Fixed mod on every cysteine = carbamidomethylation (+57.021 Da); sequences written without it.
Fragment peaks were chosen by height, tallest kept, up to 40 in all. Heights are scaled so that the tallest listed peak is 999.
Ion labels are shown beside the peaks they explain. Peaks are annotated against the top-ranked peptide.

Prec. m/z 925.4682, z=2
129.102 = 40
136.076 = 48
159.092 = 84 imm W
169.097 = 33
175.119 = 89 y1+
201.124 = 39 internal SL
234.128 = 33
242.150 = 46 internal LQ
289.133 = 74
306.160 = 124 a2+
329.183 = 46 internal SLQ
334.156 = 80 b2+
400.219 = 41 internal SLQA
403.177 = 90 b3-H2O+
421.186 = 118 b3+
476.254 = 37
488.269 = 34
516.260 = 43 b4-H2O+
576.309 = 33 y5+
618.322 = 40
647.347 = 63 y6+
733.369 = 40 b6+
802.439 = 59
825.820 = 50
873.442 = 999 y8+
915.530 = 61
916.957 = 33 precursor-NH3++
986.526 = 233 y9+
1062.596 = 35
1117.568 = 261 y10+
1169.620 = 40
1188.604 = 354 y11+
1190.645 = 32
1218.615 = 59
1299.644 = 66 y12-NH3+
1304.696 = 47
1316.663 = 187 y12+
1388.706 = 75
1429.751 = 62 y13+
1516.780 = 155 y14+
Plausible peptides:
- WFSLQAMIPEAATTQR (0.99)
Mods: none
Chemical formula: C83H128N22O24S
Backbone bonds with an ion: 10 of 15
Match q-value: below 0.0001

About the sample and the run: Organism of origin: Methylocystis hydrogenophila. The sample: strain: SC2; material: cells. Digest: trypsin. Acquisition instrument: Q Exactive.